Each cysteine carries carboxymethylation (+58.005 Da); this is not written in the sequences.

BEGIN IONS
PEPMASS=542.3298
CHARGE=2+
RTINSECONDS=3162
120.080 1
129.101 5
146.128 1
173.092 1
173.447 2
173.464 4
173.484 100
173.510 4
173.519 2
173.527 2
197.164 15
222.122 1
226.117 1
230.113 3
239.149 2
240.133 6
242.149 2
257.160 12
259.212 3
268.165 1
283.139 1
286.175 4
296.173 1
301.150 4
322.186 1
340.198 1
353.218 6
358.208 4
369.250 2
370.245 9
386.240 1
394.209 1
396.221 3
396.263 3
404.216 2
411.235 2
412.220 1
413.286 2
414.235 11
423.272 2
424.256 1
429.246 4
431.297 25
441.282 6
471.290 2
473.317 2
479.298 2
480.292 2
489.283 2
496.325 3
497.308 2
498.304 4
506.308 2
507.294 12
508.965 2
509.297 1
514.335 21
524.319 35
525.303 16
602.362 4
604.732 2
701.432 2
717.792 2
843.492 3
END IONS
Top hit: no peptide assigned
Measured neutral mass: 1082.645 Da

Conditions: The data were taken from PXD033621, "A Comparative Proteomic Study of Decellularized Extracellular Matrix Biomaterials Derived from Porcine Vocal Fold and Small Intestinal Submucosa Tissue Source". Taxon: Sus scrofa. Sample details: material: small intestinal submucosa; treatment: decellularized (commercial). Digestion was done with trypsin. Instrument used: Orbitrap Fusion.